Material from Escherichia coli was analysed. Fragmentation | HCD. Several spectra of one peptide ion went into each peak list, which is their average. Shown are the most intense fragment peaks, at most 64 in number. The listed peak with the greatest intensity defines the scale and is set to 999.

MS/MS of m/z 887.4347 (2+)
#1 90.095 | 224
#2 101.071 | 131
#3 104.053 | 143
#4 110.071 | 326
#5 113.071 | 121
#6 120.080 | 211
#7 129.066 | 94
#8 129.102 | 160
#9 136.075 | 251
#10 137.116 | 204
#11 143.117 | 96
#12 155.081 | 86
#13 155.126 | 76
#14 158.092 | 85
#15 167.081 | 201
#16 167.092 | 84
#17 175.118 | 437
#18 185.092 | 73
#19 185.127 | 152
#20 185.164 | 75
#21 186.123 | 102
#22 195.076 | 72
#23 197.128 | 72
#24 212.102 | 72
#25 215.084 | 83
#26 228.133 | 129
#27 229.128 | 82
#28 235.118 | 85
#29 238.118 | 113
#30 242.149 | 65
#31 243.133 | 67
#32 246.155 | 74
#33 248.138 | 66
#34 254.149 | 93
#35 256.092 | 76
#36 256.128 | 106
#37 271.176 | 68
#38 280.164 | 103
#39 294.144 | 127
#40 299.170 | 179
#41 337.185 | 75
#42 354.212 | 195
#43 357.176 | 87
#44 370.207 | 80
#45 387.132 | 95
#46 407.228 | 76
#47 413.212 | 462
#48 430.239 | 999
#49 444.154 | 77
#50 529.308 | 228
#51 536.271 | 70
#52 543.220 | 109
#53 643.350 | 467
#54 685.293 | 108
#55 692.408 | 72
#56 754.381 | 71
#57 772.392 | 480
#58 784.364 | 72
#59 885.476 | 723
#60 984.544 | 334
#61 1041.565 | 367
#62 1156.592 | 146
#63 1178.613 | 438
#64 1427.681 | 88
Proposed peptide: AGLGMM[Carbamidomethyl]DGVLENVPSAR
Estimated probability: 70%
Competing matches: AGLGM[Carbamidomethyl]MDGVLENVPSAR, 25%
The doubt is over which residue is modified.
Marked peaks (top candidate):
y1 175.118
y2 246.155
y4 430.239
y5 529.308
y6 643.350
y7 772.392
y8 885.476
y9 984.544
y10 1041.565
y11 1156.592
b2 129.066
b3 242.149
b4 299.170
y1-NH3 158.092
y2-NH3 229.128
y4-NH3 413.212
y7-H2O 754.381
a2 101.071
a4 271.176
internal PS-H2O 167.081
internal PS 185.092
internal VP 197.128
internal GLG 228.133
internal PSA-H2O 238.118
internal LE 243.133
internal PSA 256.128
internal LEN 357.176
M immonium 104.053